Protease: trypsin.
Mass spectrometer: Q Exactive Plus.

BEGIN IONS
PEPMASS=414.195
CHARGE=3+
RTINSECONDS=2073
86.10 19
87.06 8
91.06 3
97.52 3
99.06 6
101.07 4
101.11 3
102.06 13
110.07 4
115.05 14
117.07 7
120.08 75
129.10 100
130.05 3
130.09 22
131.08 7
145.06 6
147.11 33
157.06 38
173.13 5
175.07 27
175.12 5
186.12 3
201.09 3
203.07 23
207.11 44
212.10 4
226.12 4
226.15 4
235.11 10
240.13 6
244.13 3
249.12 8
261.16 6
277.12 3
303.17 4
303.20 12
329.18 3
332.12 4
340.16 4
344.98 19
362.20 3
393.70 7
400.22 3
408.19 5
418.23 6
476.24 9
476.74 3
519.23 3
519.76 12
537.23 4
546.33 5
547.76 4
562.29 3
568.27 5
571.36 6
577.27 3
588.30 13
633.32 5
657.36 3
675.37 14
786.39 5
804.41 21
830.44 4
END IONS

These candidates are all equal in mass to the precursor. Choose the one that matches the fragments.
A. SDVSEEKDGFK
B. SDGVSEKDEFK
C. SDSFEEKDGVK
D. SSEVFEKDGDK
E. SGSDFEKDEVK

The answer is SDSFEEKDGVK, option C.

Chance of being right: 0.99
Annotated peaks: {"y1+": 147.11, "y3+": 303.20, "y4+": 418.23, "y5+": 546.33, "y6+": 675.37, "y7+": 804.41, "y8++": 476.24, "y9++": 519.76, "y10++": 577.27, "b2+": 203.07, "y1-H2O+": 129.10, "y1-NH3+": 130.09, "y4-H2O+": 400.22, "y6-H2O+": 657.36, "y6-H2O++": 329.18, "y7-H2O+": 786.39, "y7-H2O++": 393.70, "y10-H2O++": 568.27, "a2+": 175.07, "parent-H2O+++": 408.19, "int SF-CO": 207.11, "int SF": 235.11, "int KD": 244.13, "int FE-CO": 249.12, "int FE": 277.12, "Imm-K": 101.11, "Imm-E": 102.06, "Imm-F": 120.08}